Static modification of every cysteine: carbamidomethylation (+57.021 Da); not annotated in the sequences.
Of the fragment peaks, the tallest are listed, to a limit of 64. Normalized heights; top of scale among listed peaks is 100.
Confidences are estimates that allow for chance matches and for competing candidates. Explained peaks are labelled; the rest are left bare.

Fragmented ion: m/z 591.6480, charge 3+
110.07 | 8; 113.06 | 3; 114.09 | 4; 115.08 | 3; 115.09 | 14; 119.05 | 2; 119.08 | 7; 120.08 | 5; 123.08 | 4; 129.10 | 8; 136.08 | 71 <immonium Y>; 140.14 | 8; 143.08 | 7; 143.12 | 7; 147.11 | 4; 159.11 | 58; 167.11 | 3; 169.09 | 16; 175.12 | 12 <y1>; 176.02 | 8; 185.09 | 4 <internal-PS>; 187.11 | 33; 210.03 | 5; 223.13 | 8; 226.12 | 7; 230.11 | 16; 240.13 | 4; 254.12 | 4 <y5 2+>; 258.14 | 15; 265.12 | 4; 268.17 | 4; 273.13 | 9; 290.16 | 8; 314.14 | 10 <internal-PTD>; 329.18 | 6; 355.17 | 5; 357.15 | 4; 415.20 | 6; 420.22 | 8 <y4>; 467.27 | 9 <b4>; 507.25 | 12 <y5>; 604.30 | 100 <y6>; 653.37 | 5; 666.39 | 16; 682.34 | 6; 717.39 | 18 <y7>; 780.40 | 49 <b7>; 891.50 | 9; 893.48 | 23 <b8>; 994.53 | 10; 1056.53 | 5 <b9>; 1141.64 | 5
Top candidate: NRPVPTDLYLPSGTSR [99%]
Modified residues: none; Mass error: +0.3 ppm; Explained intensity: 48%; Cleavages seen: 8 of 15; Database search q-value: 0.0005; Source protein: DUF1400 domain-containing protein (Synpcc7942_0391, Q31R96); Observed mass: 1771.922 Da

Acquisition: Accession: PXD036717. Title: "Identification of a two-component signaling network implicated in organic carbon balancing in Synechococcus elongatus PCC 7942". Species sampled: Synechococcus elongatus PCC 7942 = FACHB-805. The sample: strain: PCC 7942; material: cells; genotype: sucrose export strain (CscB-SPS); extract: streptavidin-enriched biotinylated proteins; comparison: NblS-APEX2 bait versus parent strain without fusion. Proteins were digested with trypsin. The instrument used was Q Exactive. These are deconvoluted peaks, so an ion of higher charge, the precursor included, can appear at its 1+ m/z.